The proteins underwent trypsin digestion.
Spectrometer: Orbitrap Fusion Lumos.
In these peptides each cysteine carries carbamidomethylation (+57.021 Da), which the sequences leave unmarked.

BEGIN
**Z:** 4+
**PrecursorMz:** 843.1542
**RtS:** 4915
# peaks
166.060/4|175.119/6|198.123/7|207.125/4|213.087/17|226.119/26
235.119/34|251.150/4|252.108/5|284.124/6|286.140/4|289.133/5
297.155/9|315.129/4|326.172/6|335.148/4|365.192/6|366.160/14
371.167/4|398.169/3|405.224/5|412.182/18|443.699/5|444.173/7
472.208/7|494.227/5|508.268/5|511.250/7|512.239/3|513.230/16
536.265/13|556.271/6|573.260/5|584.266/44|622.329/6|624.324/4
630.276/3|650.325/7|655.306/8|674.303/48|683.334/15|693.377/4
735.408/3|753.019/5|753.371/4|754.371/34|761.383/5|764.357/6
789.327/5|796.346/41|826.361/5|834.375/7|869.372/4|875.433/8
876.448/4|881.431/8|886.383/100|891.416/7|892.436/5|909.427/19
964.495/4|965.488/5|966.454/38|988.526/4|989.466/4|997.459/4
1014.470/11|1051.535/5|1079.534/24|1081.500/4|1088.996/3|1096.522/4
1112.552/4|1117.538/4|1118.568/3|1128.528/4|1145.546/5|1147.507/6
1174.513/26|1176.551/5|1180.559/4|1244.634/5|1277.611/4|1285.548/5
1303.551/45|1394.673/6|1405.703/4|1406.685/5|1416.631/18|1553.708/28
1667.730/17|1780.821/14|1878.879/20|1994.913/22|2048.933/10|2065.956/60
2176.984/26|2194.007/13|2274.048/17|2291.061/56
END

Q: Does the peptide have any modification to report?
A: No, there is none to report.

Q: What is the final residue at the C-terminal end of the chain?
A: Arginine, symbol R.

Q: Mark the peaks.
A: y1 +R = 175.119; y2 +C = 335.148; y3 +H = 472.208; y4 +T = 573.260; y5 +T = 674.303; y6 +D = 789.327; y7 +P = 886.383; y7^2 = 443.699; y8 +K = 1014.470; y9 +C = 1174.513; y10 +E = 1303.551; y11 +L = 1416.631; y12 +H = 1553.708; y13 +N = 1667.730; y13^2 = 834.375; y14 +I = 1780.821; y16 +DV = 1994.913; y17 +A = 2065.956; y18 +Q = 2194.007; y19 +P = 2291.061; y19^3 = 764.357; b4 = 405.224; b5 +M = 536.265; b6 +F = 683.334; b7 +A = 754.371; b9 +PD = 966.454; b10 +I = 1079.534; y8-17 = 997.459; y10-18 = 1285.548; y17-17 = 2048.933; y18-17 = 2176.984; y18-17^2 = 1088.996; y19-17 = 2274.048; a5 = 508.268; a10 = 1051.535; int(PQ-28) = 198.123; int(PH-28) = 207.125; int(PD) = 213.087; int(PQ) = 226.119; int(PH) = 235.119; int(HL) = 251.150; int(NH) = 252.108; int(APD) = 284.124; int(ADV) = 286.140; int(CK) = 289.133; int(PQA) = 297.155; int(QAD) = 315.129; int(PDI) = 326.172; int(INH) = 365.192; int(PHM) = 366.160; int(PQAD) = 412.182; int(PQADV) = 511.250; int(PHMF) = 513.230; int(PHMFA) = 584.266

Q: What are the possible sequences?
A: AVPHMFAPDIPQADVINHLECKPDTTHCR
Confidence in the match: very high, 99%
Next best: nothing close

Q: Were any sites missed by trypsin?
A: It has none.

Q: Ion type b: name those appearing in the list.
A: b4, b5, b6, b7, b9 and b10.

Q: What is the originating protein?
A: Uncharacterized protein (g.25157, A0A1B6EMT4, Cuerna arida), residues 61 to 89.